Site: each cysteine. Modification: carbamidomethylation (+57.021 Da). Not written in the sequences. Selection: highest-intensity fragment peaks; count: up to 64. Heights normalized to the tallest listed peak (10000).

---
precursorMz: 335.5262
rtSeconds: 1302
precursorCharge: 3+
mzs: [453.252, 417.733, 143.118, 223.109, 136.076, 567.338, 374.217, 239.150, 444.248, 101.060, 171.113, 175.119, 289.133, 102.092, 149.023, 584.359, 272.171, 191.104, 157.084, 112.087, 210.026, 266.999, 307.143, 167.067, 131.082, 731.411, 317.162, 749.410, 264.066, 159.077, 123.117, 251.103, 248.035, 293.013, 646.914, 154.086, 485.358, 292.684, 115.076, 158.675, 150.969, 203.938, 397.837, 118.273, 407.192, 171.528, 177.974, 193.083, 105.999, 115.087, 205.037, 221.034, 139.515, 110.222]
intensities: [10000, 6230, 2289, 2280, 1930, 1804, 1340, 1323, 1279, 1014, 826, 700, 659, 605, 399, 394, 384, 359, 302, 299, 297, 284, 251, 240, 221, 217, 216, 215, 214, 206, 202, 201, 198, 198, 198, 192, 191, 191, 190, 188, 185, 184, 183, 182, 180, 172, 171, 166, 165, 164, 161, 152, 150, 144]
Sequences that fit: {"VASYGVRPR": 0.99}
Theoretical neutral mass: 1003.5563 Da | Mass error: +0.5 ppm | Matched intensity: 75% | Neutral mass: 1003.557 Da
Fragment assignments: 112.087 -> R-NH3 immonium, 131.082 -> int(AS-CO), 136.076 -> Y immonium, 143.118 -> a2+, 159.077 -> int(AS), 171.113 -> b2+, 175.119 -> y1+, 223.109 -> int(SY-CO), 251.103 -> int(SY), 272.171 -> y2+, 292.684 -> y5++, 374.217 -> y6++, 407.192 -> int(SYGV), 417.733 -> y7++, 444.248 -> y8-H2O++, 453.252 -> y8++, 567.338 -> y5-NH3+, 584.359 -> y5+

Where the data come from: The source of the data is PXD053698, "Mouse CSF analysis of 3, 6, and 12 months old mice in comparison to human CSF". Species listed for the study: Homo sapiens and Mus musculus. Conditions of this sample: material: cerebrospinal fluid. Proteins were subjected to digestion with trypsin. Acquisition details: instrument Q Exactive, fragmentation HCD.